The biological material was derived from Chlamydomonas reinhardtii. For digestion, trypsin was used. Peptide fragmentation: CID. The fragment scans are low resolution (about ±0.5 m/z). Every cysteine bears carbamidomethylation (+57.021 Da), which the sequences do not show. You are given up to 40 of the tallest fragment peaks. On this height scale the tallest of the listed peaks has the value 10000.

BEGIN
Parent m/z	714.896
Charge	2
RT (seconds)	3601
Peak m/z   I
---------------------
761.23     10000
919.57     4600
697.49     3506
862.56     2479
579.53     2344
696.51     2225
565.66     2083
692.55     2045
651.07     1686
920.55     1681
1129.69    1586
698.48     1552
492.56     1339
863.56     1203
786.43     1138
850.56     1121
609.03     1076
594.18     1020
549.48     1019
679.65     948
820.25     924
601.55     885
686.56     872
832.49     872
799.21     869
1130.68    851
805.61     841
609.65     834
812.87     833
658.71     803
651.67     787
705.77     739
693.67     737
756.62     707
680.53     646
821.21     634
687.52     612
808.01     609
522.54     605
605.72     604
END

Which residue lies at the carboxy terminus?
That is lysine (K).

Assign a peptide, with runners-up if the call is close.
{"GAGGGPLGGLLGDLFK": "high, 99%"}

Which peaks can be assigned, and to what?
919.57 → y9
862.56 → y8
565.66 → y11^2
692.55 → y6
651.07 → y14^2
920.55 → y9 isotope
1129.69 → y11
863.56 → y8 isotope
850.56 → b11
594.18 → y12^2
686.56 → y15^2
832.49 → b11-H2O
1130.68 → y11 isotope
805.61 → y7
693.67 → y6 isotope
522.54 → y4

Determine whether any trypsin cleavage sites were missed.
It has none.

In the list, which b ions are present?
b11.

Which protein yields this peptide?
Golgi to ER traffic protein 4 (CHLRE_06g282950v5, A0A2K3DPV5), residues 314 to 329.